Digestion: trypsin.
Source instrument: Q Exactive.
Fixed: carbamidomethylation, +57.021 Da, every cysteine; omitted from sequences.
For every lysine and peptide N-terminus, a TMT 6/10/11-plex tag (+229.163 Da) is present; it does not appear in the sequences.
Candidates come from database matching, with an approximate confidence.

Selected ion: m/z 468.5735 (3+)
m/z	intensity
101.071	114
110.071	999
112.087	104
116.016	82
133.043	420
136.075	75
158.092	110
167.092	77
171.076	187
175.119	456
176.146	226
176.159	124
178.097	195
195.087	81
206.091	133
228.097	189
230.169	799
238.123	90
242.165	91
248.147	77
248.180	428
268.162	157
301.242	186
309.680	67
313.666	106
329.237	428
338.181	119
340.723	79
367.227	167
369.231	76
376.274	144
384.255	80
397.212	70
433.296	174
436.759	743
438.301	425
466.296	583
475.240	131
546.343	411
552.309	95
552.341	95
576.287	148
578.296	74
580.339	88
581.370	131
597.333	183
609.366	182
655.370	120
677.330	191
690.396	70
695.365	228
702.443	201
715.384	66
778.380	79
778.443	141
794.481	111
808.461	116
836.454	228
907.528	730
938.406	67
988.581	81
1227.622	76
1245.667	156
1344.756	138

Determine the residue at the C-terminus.
R, arginine.

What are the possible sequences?
VHCTTTHYR (confidence 0.99)

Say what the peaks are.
[(110.071, "Imm-H"), (112.087, "Imm-R-NH3"), (133.043, "Imm-C(cam)"), (136.075, "Imm-Y"), (158.092, "y1-NH3"), (175.119, "y1"), (230.169, "whole tag"), (238.123, "y3 2+"), (301.242, "a1"), (313.666, "b3 2+"), (329.237, "b1"), (338.181, "y2"), (438.301, "a2"), (466.296, "b2"), (475.240, "y3"), (576.287, "y4"), (677.330, "y5"), (778.380, "y6"), (938.406, "y7")]